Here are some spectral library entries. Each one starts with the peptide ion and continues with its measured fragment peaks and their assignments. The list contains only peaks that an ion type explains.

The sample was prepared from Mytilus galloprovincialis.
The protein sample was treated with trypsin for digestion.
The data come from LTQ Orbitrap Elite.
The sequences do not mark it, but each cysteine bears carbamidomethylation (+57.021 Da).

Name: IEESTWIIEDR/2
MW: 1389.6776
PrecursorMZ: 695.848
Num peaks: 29
102.054 23 E immonium
158.092 19 y1-NH3
175.119 78 y1
215.139 100 a2
217.081 13 int(ES)
231.097 10 int(EE-CO)
241.082 19 int(EE-H2O)
243.134 55 b2
259.092 8 int(EE)
260.139 22 int(TW-CO)
272.176 33 int(WI-CO)
273.120 16 y2-NH3
288.134 19 int(TW)
290.146 64 y2
300.170 13 int(WI)
318.130 9 int(EST)
357.155 19 int(STW-H2O)
375.165 9 int(STW)
402.163 13 y3-NH3
419.186 19 y3
515.246 9 y4-NH3
532.271 34 y4
645.359 65 y5
831.432 31 y6
932.480 16 y7
1019.512 33 y8
1130.551 25 y9-H2O
1148.562 46 y9
1277.590 30 y10
Estimated confidence: 0.99